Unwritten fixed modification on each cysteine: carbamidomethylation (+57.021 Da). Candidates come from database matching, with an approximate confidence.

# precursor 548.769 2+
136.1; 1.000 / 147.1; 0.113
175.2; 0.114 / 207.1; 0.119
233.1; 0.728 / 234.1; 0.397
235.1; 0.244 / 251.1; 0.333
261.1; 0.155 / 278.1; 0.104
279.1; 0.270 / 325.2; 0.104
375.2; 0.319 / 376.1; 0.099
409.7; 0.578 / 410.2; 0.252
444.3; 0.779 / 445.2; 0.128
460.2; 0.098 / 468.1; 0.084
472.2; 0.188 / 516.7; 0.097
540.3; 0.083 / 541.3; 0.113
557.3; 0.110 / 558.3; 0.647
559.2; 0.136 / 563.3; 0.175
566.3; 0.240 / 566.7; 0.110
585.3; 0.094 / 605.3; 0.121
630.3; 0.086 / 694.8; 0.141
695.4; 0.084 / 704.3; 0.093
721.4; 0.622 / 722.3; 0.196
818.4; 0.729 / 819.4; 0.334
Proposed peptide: YDPYNPISK - almost certain
Modified residues: none | Monoisotopic mass: 1095.5237 Da | Cleavages seen: 5 of 8 | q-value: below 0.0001
Fragment ions: y4 (444.3) | y7 (818.4) | y5 (558.3) | y6 (721.4) | y7^2 (409.7) | y7 13C (819.4) | a2 (251.1) | b2 (279.1) | y6 13C (722.3) | b2-H2O (261.1) | y5 13C (559.2) | y4 13C (445.2) | y5-NH3 (541.3) | y1 (147.1) | b3 (376.1)

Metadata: The specimen is from Trichodesmium erythraeum IMS101. Experimental condition: strain: IMS101. Proteins were proteolysed with trypsin. Spectrometer: Orbitrap Fusion. Fragment tolerance: 0.5 m/z.